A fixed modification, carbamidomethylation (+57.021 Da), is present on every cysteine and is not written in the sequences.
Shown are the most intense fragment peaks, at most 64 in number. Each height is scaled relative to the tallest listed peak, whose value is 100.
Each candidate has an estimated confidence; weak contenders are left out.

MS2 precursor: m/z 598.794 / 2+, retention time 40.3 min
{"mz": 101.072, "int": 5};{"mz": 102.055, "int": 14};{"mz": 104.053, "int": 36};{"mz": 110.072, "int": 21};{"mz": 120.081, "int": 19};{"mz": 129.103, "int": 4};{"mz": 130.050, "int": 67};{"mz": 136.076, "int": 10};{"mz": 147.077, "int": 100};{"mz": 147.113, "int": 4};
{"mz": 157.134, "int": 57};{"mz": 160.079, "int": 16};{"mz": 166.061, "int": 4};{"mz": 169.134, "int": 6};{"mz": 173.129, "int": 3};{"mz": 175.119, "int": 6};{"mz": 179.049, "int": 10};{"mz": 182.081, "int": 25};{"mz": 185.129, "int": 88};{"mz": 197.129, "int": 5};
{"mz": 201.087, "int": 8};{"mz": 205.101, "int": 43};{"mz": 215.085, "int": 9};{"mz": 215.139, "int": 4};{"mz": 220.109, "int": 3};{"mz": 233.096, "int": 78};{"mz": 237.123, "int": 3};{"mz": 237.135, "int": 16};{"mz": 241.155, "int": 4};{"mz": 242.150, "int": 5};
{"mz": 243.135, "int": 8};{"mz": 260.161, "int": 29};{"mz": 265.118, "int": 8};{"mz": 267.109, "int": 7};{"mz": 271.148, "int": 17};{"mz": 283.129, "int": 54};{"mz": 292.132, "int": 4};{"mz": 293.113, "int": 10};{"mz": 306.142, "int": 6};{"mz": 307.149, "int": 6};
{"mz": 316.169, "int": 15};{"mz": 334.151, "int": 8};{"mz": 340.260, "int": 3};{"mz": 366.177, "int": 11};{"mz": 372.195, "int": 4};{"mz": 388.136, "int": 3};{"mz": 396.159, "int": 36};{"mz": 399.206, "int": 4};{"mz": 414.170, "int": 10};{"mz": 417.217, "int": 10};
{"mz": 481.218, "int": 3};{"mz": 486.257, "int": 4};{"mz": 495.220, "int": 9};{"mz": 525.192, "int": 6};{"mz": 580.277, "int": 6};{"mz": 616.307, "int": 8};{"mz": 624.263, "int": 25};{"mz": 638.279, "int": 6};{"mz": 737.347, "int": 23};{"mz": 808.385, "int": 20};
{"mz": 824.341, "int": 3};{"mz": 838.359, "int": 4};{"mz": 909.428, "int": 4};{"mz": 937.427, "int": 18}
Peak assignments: 147.077: y1 +Q | 260.161: y2 +L | 237.135: b2 +VH | 366.177: b3 +E | 495.220: b4 +E | 624.263: b5 +E | 737.347: b6 +I | 808.385: b7 +A | 937.427: b8 +E | 130.050: y1-NH3 | 242.150: y2-H2O | 243.135: y2-NH3 | 909.428: a8 | 388.136: internal-EEE | 525.192: internal-HEEE | 101.072: imm Q | 102.055: imm E | 110.072: imm H
Sequence: VHEEEIAELQ (almost certain)
Modified residues: none
Molecular formula: C51H81N13O20
Calculated monoisotopic mass: 1195.5721 Da
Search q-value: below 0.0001
Taxon: Homo sapiens
Measured neutral mass: 1195.573 Da
Peptide ends: one end was not made by the enzyme
Order not shown by the fragments: V1-H2

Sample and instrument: The sample derives from Homo sapiens. Label-free quantitative proteomics of microvessels isolated from human brain samples to measure drug-metabolizing enzymes, transporters and other proteins for use in physiologically based pharmacokinetic models. The samples are individual donor brains. The sample: material: brain microvessels; extract: tryptic peptides (FASP). Protease: trypsin. These are HCD spectra acquired on Q Exactive HF.